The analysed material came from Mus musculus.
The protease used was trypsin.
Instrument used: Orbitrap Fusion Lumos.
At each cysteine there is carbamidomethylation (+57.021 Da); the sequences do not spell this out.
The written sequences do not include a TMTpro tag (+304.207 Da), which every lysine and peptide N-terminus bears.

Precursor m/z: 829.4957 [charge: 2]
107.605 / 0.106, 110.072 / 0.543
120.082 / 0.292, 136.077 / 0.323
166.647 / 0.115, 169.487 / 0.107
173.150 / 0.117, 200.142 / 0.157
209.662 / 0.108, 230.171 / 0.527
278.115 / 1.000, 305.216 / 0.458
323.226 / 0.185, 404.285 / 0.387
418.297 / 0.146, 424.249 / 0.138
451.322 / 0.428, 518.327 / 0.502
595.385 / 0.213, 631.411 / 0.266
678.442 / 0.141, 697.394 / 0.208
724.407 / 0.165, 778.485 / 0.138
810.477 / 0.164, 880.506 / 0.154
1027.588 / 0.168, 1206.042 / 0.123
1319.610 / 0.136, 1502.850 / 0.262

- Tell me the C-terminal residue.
  Lysine, i.e. K.

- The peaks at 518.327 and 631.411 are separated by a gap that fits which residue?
  The separation is 113.084, consistent with leucine or isoleucine (L/I) at residue mass 113.084.

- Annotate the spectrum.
  * 451.322 = y1 +K
* 724.407 = y4 +ESG
* 880.506 = y6 +GV
* 1027.588 = y7 +F
* 404.285 = b1 +V
* 518.327 = b2 +N
* 631.411 = b3 +I
* 778.485 = b4 +F
* 120.082 = Imm-F
* 305.216 = intact tag

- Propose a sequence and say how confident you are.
  VNIFGVESGK, 0.99

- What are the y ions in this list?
  y1, y4, y6 and y7.

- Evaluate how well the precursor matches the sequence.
  The error is +4.4 ppm relative to the theoretical m/z of 829.4921.